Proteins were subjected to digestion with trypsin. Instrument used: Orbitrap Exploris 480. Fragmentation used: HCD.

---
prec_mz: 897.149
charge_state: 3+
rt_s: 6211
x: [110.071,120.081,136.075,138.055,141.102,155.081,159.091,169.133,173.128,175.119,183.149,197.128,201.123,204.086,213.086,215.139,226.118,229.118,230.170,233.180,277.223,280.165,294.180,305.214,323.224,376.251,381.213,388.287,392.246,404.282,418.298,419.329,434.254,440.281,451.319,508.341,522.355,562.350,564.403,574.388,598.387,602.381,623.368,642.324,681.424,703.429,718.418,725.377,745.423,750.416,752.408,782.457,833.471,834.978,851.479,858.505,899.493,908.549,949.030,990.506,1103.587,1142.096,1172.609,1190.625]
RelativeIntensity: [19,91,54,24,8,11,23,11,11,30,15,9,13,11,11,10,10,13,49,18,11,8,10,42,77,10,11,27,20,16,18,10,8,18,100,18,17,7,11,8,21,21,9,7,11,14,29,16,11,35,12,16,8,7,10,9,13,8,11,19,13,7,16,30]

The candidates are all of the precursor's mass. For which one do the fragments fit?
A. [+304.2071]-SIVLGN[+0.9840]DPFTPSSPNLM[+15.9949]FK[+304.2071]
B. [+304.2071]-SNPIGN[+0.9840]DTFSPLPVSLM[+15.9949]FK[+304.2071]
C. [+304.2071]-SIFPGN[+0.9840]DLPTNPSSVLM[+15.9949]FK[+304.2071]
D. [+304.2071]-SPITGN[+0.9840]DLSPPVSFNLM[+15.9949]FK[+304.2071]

D
Counting the matched b and y ions gives 5 for A, 5 for B, 5 for C and 11 for D.

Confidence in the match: 95%
Marked peaks: 451.319 [y1] | 120.081 [immonium F] | 305.214 [cleaved tag] | 750.416 [y10(2+)] | 1190.625 [b9] | 718.418 [y10-64(2+)] | 598.387 [y2] | 602.381 [b3] | 392.246 [b1] | 990.506 [b7] | 1172.609 [b9-18] | 703.429 [b4] | 1103.587 [b8] | 745.423 [y3] | 381.213 [SPPV internal] | 681.424 [y3-64] | 294.180 [PPV internal] | 858.505 [y4] | 574.388 [a3] | 908.549 [y5-64] | 642.324 [PPVSFN internal]